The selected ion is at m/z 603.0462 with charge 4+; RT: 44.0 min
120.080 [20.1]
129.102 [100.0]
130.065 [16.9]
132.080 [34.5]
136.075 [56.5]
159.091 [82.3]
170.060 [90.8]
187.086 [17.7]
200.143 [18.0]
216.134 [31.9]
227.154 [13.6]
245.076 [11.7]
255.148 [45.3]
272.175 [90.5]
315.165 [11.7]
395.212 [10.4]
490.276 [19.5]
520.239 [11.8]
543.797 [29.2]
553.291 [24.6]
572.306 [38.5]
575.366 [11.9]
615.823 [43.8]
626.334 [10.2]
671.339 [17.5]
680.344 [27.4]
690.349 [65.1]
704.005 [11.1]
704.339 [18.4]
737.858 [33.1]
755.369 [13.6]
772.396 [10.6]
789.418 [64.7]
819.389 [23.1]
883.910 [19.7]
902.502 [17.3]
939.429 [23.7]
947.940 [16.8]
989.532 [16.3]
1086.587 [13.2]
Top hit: WISKQEYDESGPSIVHRKCF
Conf.: 99%
Modified residues: none | Calculated monoisotopic mass: 2408.1583 Da | Mass error: -1.1 ppm | Share of listed intensity explained: 68% | Bond coverage: 14 of 19 | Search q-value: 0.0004 | Measured neutral mass: 2408.156 Da | Order not fixed by the main ion series: W1-I2, S3-K4, R17-F20
Annotated peaks: 272.175 = a2, 159.091 = Imm-W, 690.349 = y5, 789.418 = y6, 136.075 = Imm-Y, 615.823 = y11++, 572.306 = y10++, 737.858 = y13++, 216.134 = int(SK), 543.797 = y9++, 680.344 = y12++, 553.291 = y4, 939.429 = y16-NH3++, 819.389 = y14++, 120.080 = Imm-F, 883.910 = y15++, 704.339 = y18+++ isotope, 671.339 = y12-H2O++, 902.502 = y7, 947.940 = y16++, 989.532 = y8, 755.369 = b6-NH3, 1086.587 = y9, 245.076 = int(DE), 704.005 = y18+++, 772.396 = b6, 395.212 = y6++, 626.334 = b5-NH3

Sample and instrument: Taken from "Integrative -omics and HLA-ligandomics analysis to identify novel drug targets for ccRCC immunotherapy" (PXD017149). Sample species: Homo sapiens. Experimental condition: material: tumor tissue; clinical group: clear cell renal cell carcinoma; extract: HLA class II peptides (Tü39 and L243 immunoprecipitation). Enzyme field: none; sample not digested. Fragmentation: HCD; instrument: LTQ Orbitrap.